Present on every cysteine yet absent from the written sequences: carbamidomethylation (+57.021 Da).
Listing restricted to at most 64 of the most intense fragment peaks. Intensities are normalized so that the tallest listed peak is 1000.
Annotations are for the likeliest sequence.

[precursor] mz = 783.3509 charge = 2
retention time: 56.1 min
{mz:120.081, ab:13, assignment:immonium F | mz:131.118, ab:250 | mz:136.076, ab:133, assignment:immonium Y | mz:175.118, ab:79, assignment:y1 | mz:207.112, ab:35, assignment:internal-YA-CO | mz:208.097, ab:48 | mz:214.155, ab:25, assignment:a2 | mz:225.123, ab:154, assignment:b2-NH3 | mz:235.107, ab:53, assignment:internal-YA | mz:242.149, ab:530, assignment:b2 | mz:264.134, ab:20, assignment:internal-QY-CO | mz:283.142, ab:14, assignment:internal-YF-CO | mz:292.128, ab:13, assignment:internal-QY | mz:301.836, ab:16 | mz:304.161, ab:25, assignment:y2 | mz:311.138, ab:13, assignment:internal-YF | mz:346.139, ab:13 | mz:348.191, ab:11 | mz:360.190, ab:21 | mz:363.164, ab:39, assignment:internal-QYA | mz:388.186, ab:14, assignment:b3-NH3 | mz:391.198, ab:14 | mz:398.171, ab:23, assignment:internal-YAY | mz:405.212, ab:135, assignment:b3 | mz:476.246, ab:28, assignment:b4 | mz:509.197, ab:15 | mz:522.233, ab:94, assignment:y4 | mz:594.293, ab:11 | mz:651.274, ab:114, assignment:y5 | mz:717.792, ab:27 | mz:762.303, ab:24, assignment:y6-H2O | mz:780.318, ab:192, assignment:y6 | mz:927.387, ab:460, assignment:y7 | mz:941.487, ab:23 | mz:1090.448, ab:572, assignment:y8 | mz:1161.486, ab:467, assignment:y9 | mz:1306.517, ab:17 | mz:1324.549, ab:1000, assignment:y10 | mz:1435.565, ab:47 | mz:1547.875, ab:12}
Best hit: LQYAYFEEMSER
Estimated probability: 0.99
Mods: none
Precursor mass error: +0.3 ppm
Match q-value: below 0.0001
Protein match: Pre-mRNA-processing factor 39 (SMACR_04574, A0A8S9A5R6)
Protein positions: 352-363
Taxon: Sordaria macrospora
Observed mass: 1564.687 Da
Residues the ladder does not order: L1-Q2, M9-S10

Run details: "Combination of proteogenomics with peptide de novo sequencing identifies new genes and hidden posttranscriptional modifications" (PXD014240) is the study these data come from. The biological material was derived from Sordaria macrospora. Proteogenomics study refining the genome annotation of the model fungus Sordaria macrospora by combining database searches, six-frame translation and de novo peptide sequencing. Wild-type mycelium was grown in different media (BMM, CM, SWG) and for different times (2 to 7 days) to cover developmental and physiological states, including detection of A-to-I RNA editing events. Conditions of this sample: strain: R19027 (wild type); genotype: wild type; genome: PRJNA391581; material: mycelium; time: 7 days; medium: BMM liquid medium; method: trypsin digestion, pH 8. Digested with trypsin.